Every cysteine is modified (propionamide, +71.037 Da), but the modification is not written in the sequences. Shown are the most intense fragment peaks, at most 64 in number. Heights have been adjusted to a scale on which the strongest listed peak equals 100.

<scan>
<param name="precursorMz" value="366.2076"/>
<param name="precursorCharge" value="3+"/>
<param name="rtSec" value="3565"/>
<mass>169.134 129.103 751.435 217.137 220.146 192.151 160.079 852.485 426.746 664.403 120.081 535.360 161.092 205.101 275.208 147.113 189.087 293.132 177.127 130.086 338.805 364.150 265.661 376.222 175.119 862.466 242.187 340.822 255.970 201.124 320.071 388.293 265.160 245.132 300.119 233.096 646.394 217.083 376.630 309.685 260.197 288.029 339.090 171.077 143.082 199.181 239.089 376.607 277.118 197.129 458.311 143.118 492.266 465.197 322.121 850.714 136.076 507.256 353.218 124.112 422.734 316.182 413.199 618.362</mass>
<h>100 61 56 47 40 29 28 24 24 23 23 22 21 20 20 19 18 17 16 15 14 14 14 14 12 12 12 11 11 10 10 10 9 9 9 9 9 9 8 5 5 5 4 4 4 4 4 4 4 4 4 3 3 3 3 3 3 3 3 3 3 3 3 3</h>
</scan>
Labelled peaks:
y1: 147.113
y2: 275.208
y3: 388.293
y4: 535.360
y5: 664.403
y6: 751.435
y6^2: 376.222
y7: 852.485
y7^2: 426.746
y8^2: 492.266
b2: 245.132
y1-H2O: 129.103
y1-NH3: 130.086
y5-H2O: 646.394
a2: 217.137
SEF internal: 364.150
TSEF internal: 465.197
F immonium: 120.081
Plausible peptides: {"LMTSEFLKK": "very high"}
Theoretical neutral mass: 1095.5998 Da | Explained intensity: 43% | Backbone bonds with an ion: 8 of 8 | Protein match: Microtubule-associated protein 9 (MAP9, Q49MG5) | Protein's organism: Homo sapiens | Observed mass: 1095.601 Da | Residues the ladder does not order: none

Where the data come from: Sample species: Homo sapiens. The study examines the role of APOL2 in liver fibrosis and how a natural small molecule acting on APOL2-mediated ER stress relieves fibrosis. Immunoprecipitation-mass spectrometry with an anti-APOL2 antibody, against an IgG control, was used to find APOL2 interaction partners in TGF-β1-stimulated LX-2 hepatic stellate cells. Sample conditions: strain: LX-2; material: cell lysate; treatment: TGF-β1. Protease for the digest: trypsin. Tandem mass spectra were obtained on Q Exactive by means of HCD fragmentation.